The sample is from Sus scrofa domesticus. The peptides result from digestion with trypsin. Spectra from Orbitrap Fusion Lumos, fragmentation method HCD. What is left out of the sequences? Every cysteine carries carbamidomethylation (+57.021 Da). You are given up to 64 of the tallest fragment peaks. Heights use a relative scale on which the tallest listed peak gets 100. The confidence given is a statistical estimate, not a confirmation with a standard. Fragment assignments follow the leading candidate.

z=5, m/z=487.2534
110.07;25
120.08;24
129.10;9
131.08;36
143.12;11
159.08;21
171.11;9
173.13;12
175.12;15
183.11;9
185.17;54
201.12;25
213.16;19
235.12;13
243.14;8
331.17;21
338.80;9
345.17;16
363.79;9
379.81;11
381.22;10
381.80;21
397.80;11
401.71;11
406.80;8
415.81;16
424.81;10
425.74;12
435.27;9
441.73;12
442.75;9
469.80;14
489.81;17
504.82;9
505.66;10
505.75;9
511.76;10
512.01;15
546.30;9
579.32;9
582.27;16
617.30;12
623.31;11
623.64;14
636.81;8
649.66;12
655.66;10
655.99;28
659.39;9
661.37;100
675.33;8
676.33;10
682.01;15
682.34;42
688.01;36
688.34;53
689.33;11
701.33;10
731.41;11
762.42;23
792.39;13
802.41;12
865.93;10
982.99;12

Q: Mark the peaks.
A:
mz,ion
175.12,y1 +R
435.27,y3 +FL
661.37,y5 +PE
762.42,y6 +T
792.39,y13 2+
865.93,y14 2+ +F
623.31,y15 3+ +H
982.99,y16 2+ +P
655.66,y16 3+
688.01,y17 3+ +P
213.16,b2 +VL
623.64,b17 3+
546.30,y4-H2O
185.17,a2
110.07,Imm-H
120.08,Imm-F
688.34,y17 3+ isotope

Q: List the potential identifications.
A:
- VLSAPPHFHFGQTNHTPEFLR | 99%

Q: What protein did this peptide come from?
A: Elongation factor 1-gamma (EEF1G, Q29387), residues 26 to 46; number of other genes with the same peptide: 9.

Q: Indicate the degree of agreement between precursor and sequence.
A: Calc. m/z 487.2510, error +5.0 ppm.